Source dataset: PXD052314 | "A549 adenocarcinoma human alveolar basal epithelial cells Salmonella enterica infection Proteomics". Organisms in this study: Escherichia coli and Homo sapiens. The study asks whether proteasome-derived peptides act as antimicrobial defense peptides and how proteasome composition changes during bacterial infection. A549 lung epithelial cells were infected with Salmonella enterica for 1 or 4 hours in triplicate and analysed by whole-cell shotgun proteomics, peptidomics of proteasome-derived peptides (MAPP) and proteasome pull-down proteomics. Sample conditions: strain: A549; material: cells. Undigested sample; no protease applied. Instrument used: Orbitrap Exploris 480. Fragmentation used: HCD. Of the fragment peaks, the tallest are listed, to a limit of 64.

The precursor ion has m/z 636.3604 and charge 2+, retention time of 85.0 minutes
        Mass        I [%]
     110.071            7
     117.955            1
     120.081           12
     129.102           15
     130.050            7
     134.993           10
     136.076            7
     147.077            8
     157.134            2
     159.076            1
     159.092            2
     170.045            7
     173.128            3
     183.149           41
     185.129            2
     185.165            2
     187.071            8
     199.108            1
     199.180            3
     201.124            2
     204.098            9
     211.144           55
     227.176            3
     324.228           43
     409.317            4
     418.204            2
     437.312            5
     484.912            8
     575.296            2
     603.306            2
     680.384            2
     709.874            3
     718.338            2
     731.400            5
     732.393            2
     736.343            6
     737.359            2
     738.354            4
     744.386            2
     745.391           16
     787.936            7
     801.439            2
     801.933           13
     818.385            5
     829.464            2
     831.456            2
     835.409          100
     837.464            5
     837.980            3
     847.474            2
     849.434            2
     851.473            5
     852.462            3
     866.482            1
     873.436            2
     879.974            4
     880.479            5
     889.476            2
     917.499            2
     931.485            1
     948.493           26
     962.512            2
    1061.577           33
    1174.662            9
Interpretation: PLLLPYWRDV
ID confidence: near certain
Elemental formula: C63H94N14O14; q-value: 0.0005; Source protein: Isoamyl acetate-hydrolyzing esterase 1 homolog (IAH1, Q2TAA2); Protein positions: 224-233; Measured neutral mass: 1270.706 Da; Order not fixed by the main ion series: W7-V10
Assigned peaks: 136.076 [imm(Y)], 159.092 [imm(W)], 183.149 [a2+], 199.180 [internal LL-CO], 211.144 [b2+], 227.176 [internal LL], 324.228 [b3+], 409.317 [a4+], 418.204 [y6++], 437.312 [b4+], 575.296 [y4+], 603.306 [internal PYWR], 738.354 [y5+], 818.385 [y6-NH3+], 835.409 [y6+], 948.493 [y7+], 1061.577 [y8+], 1174.662 [y9+]